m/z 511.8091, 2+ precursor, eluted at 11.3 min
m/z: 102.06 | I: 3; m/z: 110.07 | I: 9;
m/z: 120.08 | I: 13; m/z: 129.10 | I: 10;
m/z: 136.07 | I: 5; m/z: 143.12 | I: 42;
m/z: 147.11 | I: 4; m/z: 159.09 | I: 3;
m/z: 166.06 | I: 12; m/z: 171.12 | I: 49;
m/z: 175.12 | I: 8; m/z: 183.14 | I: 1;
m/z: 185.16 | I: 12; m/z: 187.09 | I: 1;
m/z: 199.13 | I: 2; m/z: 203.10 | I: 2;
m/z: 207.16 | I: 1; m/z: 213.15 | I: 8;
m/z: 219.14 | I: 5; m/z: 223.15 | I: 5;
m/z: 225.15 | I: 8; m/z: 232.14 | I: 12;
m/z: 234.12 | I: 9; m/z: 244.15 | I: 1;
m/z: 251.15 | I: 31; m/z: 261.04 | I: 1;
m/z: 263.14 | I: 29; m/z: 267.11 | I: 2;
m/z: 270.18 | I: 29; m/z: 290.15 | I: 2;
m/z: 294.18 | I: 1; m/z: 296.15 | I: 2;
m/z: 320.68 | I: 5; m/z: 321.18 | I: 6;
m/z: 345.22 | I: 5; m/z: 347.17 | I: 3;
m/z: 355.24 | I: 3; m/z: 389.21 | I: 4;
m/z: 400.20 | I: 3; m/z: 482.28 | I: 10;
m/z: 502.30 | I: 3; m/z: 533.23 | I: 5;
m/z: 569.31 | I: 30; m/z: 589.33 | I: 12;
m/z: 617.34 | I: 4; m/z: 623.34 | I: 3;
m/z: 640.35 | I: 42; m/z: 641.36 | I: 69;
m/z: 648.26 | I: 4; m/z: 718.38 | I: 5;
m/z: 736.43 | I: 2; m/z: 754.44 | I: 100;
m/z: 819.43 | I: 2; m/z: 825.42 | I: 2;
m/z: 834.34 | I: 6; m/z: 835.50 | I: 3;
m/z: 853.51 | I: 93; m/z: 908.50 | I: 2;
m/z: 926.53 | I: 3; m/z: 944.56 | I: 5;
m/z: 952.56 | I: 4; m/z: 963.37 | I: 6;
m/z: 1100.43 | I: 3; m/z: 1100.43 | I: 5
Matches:
1. AVVLASHLGR 0.99
Modifications: none
Formula: C45H79N15O12
Monoisotopic mass: 1021.6033 Da
Matched intensity: 31%
Bonds covered: 8 of 9
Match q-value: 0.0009
Measured neutral mass: 1021.604 Da
Stretches of unproven order: A1-V2
Identified fragments: {"171.12": "b2", "640.35": "y6", "143.12": "a2", "569.31": "y5", "270.18": "b3", "232.14": "y2", "482.28": "y4", "110.07": "imm H", "175.12": "y1", "345.22": "y3", "320.68": "y6++"}

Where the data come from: The peptides come from proteins digested with trypsin.